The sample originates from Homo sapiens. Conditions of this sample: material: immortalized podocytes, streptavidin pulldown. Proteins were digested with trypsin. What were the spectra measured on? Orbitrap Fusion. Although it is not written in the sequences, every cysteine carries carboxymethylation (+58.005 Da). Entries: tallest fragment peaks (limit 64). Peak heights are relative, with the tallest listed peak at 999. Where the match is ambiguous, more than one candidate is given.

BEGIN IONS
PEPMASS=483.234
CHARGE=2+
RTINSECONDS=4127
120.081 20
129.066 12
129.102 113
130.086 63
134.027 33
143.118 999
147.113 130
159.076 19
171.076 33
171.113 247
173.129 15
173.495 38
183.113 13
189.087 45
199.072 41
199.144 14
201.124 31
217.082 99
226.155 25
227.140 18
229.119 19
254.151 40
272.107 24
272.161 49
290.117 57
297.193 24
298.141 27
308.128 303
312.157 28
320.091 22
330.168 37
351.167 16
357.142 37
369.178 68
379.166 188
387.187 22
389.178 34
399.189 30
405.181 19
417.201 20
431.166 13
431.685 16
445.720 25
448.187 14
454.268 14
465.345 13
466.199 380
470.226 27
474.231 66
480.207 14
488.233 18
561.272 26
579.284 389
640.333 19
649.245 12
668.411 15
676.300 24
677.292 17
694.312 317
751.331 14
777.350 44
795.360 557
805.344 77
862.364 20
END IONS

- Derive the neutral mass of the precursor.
  It is 964.453 Da, since (m/z − 1.00728) × 2 gives that value.

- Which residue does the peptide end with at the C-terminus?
  K, lysine.

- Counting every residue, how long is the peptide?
  9 residues.

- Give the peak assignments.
  147.113  y1+ +K
308.128  y2+ +C
379.166  y3+ +A
466.199  y4+ +S
579.284  y5+ +L
694.312  y6+ +D
795.360  y7+ +T
171.113  b2+ +GL
272.161  b3+ +T
387.187  b4+ +D
129.102  y1-H2O+
130.086  y1-NH3+
290.117  y2-H2O+
448.187  y4-H2O+
561.272  y5-H2O+
676.300  y6-H2O+
677.292  y6-NH3+
777.350  y7-H2O+
389.178  y7-H2O++
445.720  y8-H2O++
254.151  b3-H2O+
369.178  b4-H2O+
640.333  b7-H2O+
143.118  a2+
474.231  precursor-H2O++
159.076  internal SA
173.129  internal LS-CO
183.113  internal LS-H2O
189.087  internal TD-CO
199.072  internal TD-H2O
201.124  internal LS
217.082  internal TD
229.119  internal DL
312.157  internal LTD-H2O
320.091  internal SAC
330.168  internal LTD
417.201  internal TDLS

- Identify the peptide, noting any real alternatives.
  GLTDLSACK
P(correct): 99%